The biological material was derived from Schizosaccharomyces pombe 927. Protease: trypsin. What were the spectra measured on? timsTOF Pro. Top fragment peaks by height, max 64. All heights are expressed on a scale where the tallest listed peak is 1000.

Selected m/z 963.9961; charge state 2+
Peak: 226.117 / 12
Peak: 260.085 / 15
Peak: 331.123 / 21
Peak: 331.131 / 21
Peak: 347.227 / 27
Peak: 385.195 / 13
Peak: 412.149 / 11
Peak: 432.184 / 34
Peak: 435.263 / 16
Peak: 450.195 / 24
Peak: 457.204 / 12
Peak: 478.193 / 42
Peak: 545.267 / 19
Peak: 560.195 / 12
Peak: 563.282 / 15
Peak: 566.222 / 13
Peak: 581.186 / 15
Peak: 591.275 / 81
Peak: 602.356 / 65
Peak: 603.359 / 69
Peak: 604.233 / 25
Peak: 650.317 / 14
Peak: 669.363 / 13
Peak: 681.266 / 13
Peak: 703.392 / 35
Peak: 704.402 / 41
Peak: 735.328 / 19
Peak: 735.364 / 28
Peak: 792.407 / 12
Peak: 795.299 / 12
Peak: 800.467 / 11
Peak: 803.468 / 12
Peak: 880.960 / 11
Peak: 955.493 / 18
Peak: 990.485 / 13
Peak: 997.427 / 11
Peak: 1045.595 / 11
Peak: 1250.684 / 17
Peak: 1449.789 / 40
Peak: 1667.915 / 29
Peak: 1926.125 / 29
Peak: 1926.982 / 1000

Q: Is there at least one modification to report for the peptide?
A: Modifications to report: none.

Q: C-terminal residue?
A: K (lysine).

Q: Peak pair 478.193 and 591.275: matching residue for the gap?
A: The spacing comes out at 113.082. That corresponds to leucine or isoleucine (L/I), residue mass 113.084.

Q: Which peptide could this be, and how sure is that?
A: {"GSDAFISGFDKVTPASISK": "confident, 99%"}

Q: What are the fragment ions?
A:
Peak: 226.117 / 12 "?"
Peak: 260.085 / 15 "b(3)"
Peak: 331.123 / 21 "b(4)"
Peak: 331.131 / 21 "?"
Peak: 347.227 / 27 "y(3)"
Peak: 385.195 / 13 "?"
Peak: 412.149 / 11 "?"
Peak: 432.184 / 34 "?"
Peak: 435.263 / 16 "?"
Peak: 450.195 / 24 "a(5)"
Peak: 457.204 / 12 "?"
Peak: 478.193 / 42 "b(5)"
Peak: 545.267 / 19 "?"
Peak: 560.195 / 12 "?"
Peak: 563.282 / 15 "a(6)"
Peak: 566.222 / 13 "?"
Peak: 581.186 / 15 "?"
Peak: 591.275 / 81 "b(6)"
Peak: 602.356 / 65 "y(6)"
Peak: 603.359 / 69 "?"
Peak: 604.233 / 25 "?"
Peak: 650.317 / 14 "?"
Peak: 669.363 / 13 "?"
Peak: 681.266 / 13 "?"
Peak: 703.392 / 35 "y(7)"
Peak: 704.402 / 41 "?"
Peak: 735.328 / 19 "b(8)"
Peak: 735.364 / 28 "?"
Peak: 792.407 / 12 "?"
Peak: 795.299 / 12 "?"
Peak: 800.467 / 11 "?"
Peak: 803.468 / 12 "?"
Peak: 880.960 / 11 "?"
Peak: 955.493 / 18 "parent-NH3(2+)"
Peak: 990.485 / 13 "?"
Peak: 997.427 / 11 "b(10)"
Peak: 1045.595 / 11 "y(10)"
Peak: 1250.684 / 17 "?"
Peak: 1449.789 / 40 "y(14)"
Peak: 1667.915 / 29 "y(16)"
Peak: 1926.125 / 29 "?"
Peak: 1926.982 / 1000 "parent"

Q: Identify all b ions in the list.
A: b3, b4, b5, b6, b8 and b10.